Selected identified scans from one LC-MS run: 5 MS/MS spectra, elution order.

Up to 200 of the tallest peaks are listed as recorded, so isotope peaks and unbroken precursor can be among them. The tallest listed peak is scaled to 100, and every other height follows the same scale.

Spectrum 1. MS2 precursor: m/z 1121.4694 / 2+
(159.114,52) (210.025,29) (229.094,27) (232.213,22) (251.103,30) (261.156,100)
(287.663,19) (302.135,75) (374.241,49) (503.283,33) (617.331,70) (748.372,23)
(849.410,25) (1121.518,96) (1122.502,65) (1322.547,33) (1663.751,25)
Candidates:
  SVDYNNNNNENDTMNEINK | 90%
Modified residues: none
Theoretical neutral mass: 2240.9240 Da
Mass error: +0.1 ppm
Bond coverage: 7 of 18
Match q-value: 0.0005
Peak annotations: 261.156 y2 | 374.241 y3 | 503.283 y4 | 617.331 y5 | 748.372 y6 | 849.410 y7 | 302.135 b3 | 159.114 a2 | 229.094 internal NN

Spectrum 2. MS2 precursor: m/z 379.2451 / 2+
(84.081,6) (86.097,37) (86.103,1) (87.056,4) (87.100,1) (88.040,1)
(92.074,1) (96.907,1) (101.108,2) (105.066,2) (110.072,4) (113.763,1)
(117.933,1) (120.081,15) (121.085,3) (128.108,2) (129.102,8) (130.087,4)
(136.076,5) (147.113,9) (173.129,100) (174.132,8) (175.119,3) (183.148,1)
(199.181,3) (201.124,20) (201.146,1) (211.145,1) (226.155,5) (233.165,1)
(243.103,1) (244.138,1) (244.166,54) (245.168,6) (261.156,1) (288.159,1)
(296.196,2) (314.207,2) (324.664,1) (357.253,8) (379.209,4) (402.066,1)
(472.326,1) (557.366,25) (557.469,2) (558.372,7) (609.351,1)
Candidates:
  SISILPK | 90%
Modified residues: none
Theoretical neutral mass: 756.4745 Da
Mass error: +1.5 ppm
Bond coverage: 5 of 6
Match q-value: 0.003
Peak annotations: 147.113 y1 | 244.166 y2 | 357.253 y3 | 557.366 y5 | 201.124 b2 | 288.159 b3 | 129.102 y1-H2O | 130.087 y1-NH3 | 226.155 y2-H2O | 173.129 a2 | 183.148 internal LP-CO | 211.145 internal LP | 296.196 internal ISI-H2O | 314.207 internal ISI | 84.081 Imm-K-NH3 | 86.097 Imm-L/I | 101.108 Imm-K | 87.100 Imm-L/I iso1 | 174.132 a2 iso1 | 245.168 y2 iso1 | 558.372 y5 iso1

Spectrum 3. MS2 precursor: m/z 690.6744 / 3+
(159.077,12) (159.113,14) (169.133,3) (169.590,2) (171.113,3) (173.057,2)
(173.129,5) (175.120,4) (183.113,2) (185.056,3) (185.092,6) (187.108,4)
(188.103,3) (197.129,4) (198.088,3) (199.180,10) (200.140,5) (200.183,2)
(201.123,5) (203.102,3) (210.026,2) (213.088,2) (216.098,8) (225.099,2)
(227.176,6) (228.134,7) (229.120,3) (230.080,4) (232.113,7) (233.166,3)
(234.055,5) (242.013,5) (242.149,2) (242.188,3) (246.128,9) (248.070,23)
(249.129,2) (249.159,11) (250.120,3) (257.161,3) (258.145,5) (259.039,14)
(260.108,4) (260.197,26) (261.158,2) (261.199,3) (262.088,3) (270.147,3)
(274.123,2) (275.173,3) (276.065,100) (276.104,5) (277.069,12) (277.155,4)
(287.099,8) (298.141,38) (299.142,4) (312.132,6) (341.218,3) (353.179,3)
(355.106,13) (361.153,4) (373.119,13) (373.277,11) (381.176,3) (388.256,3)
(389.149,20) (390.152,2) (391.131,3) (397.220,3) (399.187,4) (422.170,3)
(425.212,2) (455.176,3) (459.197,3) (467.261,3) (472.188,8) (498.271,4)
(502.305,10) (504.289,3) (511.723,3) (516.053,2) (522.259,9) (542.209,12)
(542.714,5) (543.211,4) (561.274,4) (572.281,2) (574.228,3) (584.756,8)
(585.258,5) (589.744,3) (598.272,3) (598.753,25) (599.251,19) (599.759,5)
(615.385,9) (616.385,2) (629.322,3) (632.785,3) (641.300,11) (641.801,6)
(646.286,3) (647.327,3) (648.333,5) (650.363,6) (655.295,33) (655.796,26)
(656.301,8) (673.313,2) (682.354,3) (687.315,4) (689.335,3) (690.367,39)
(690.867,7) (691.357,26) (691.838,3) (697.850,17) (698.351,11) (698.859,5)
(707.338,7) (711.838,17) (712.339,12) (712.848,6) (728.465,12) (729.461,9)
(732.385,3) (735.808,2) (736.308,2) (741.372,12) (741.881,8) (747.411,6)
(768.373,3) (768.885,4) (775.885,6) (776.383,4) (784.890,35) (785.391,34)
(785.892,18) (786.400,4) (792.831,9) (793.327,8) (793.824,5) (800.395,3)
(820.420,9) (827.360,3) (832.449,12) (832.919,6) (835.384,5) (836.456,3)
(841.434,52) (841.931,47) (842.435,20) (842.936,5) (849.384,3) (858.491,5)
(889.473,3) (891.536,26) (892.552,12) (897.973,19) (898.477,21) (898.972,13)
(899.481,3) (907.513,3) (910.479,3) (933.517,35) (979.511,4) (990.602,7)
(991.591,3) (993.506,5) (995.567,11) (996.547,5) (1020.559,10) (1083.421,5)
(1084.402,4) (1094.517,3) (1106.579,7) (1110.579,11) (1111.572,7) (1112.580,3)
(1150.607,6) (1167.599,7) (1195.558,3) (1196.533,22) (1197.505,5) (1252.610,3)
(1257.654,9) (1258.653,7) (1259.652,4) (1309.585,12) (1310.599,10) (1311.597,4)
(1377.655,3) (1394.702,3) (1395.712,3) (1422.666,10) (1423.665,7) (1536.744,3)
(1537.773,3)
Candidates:
  DC[+57.0215]IISSHFDHEENILLK | 99%
Modified residues: carbamidomethylation on C2
Theoretical neutral mass: 2068.9888 Da
Mass error: +6.1 ppm
Bond coverage: 13 of 16
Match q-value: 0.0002
Peak annotations: 260.197 y2 | 373.277 y3 | 858.491 y7 | 995.567 y8 | 498.271 y8^2 | 1110.579 y9 | 1257.654 y10 | 629.322 y10^2 | 1394.702 y11 | 697.850 y11^2 | 741.372 y12^2 | 784.890 y13^2 | 841.434 y14^2 | 897.973 y15^2 | 276.065 b2 | 389.149 b3 | 735.808 b12^2 | 792.831 b13^2 | 242.188 y2-H2O | 775.885 y13-H2O^2 | 832.919 y14-NH3^2 | 889.473 y15-NH3^2 | 248.070 a2 | 361.153 a3 | 312.132 internal SSH | 341.218 internal NIL | 425.212 internal ISSH | 459.197 internal SSHF | 261.199 y2 iso1 | 277.069 b2 iso1 | 390.152 b3 iso1 | 698.351 y11^2 iso1 | 698.859 y11^2 iso2 | 736.308 b12^2 iso1 | 776.383 y13-H2O^2 iso1 | 785.391 y13^2 iso1 | 785.892 y13^2 iso2 | 786.400 y13^2 iso3 | 793.327 b13^2 iso1 | 793.824 b13^2 iso2 | 841.931 y14^2 iso1 | 842.435 y14^2 iso2 | 842.936 y14^2 iso3 | 898.477 y15^2 iso1 | 898.972 y15^2 iso2 | 899.481 y15^2 iso3 | 1258.653 y10 iso1 | 1259.652 y10 iso2 | 1395.712 y11 iso1

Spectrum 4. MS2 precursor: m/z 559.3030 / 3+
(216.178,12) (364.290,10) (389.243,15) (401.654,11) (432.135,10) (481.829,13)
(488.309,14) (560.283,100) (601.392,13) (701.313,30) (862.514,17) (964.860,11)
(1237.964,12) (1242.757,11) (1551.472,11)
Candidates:
  KDDENVLNFLVLEK | 90%
Modified residues: none
Theoretical neutral mass: 1674.8829 Da
Mass error: +2.6 ppm
Bond coverage: 5 of 13
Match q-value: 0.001
Peak annotations: 389.243 y3 | 488.309 y4 | 601.392 y5 | 862.514 y7 | 701.313 b6

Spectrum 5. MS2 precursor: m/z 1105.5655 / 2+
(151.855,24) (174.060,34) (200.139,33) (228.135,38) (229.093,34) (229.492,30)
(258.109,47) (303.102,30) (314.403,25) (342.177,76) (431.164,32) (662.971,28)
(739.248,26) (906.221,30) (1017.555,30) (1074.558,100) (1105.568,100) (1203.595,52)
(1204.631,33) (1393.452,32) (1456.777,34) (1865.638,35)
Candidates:
  INNLFEYIEGPLFNGLNDK | 90%
Modified residues: none
Theoretical neutral mass: 2209.1055 Da
Mass error: +4.9 ppm
Bond coverage: 5 of 18
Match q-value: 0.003
Peak annotations: 1017.555 y9 | 1074.558 y10 | 1203.595 y11 | 228.135 b2 | 342.177 b3 | 200.139 a2 | 1105.568 p^2 | 229.093 internal NN

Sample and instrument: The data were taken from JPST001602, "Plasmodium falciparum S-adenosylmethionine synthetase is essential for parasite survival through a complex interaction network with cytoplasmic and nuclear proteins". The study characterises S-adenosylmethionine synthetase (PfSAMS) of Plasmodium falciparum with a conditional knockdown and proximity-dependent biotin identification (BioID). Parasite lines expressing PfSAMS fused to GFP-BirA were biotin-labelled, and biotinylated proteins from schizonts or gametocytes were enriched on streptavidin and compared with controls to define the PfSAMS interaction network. Sample details: organism: Plasmodium falciparum; strain: NF54; extract: streptavidin pull-down of biotinylated proteins; method: nanoLC-MS/MS Orbitrap Exploris 480 DDA positive mode. The digest was prepared with trypsin. The fragmentation method was HCD.